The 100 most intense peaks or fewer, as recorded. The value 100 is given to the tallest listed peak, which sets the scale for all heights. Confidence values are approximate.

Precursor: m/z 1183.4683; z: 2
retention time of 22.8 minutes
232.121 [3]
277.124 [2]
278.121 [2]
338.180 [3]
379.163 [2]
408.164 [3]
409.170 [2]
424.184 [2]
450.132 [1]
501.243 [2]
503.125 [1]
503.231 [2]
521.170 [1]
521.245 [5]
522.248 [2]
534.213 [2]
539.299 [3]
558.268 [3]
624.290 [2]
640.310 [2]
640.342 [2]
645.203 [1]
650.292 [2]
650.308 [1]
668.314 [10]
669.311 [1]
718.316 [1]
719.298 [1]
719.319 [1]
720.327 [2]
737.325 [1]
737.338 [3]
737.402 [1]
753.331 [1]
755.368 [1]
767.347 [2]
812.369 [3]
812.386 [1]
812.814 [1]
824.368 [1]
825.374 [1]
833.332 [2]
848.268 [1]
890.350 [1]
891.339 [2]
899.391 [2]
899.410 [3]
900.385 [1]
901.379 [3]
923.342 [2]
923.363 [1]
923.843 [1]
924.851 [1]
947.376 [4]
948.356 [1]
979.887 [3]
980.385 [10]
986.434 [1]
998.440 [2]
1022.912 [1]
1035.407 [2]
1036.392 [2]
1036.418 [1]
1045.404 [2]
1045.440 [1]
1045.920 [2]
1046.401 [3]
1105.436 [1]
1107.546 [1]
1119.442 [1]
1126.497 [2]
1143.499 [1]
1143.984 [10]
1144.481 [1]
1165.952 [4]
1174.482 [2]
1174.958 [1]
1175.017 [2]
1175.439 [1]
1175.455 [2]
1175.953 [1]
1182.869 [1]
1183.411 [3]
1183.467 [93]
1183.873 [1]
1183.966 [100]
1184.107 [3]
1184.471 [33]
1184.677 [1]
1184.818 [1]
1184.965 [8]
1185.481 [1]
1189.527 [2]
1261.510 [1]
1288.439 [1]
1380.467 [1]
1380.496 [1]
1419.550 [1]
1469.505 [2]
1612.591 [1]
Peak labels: 338.180 [y2 +YR] | 501.243 [y3 +Y] | 558.268 [y4 +G] | 833.332 [y6 +DC[Carbamidomethyl]] | 890.350 [y7 +G] | 947.376 [y8 +G] | 1105.436 [y10 +AS] | 1380.496 [y12 +C[Carbamidomethyl]D] | 923.342 [y17^2+] | 979.887 [y18^2+ +I] | 1045.404 [y19^2+ +M] | 277.124 [b2 +EF] | 408.164 [b3 +M] | 521.245 [b4 +I] | 668.314 [b5 +F] | 812.369 [b7 +SG] | 899.391 [b8 +S] | 986.434 [b9 +S] | 1261.510 [b11 +C[Carbamidomethyl]D] | 1419.550 [b13 +AS] | 1036.392 [y19-H2O^2+] | 503.231 [b4-H2O] | 650.308 [b5-H2O] | 737.338 [b6-H2O] | 1174.482 [prec-H2O^2+] | 1174.958 [prec-NH3^2+] | 1183.467 [prec^2+] | 379.163 [FSGS internal] | 450.132 [SSC[Carbamidomethyl]D internal] | 522.248 [b4 iso1] | 923.843 [y17^2+ iso1] | 1175.455 [prec-NH3^2+ iso1] | 1175.953 [prec-NH3^2+ iso2] | 1183.966 [prec^2+ iso1] | 1184.471 [prec^2+ iso2] | 1184.965 [prec^2+ iso3]
Leading candidate: EFMIFSGSSC[Carbamidomethyl]DASGGDC[Carbamidomethyl]GYYR
Match confidence: 99%
Lower-ranked matches: none found
Calculated monoisotopic mass: 2364.9086 Da; Explained intensity: 73%; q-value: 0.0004; Measured neutral mass: 2364.922 Da

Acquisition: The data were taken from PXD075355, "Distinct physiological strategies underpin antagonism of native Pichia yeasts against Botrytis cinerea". The study covers Pichia kudriavzevii and Pichia kluyveri. The sample: material: cells from culture; treatment: mono-culture. Digestion: trypsin. Acquisition instrument: timsTOF Pro.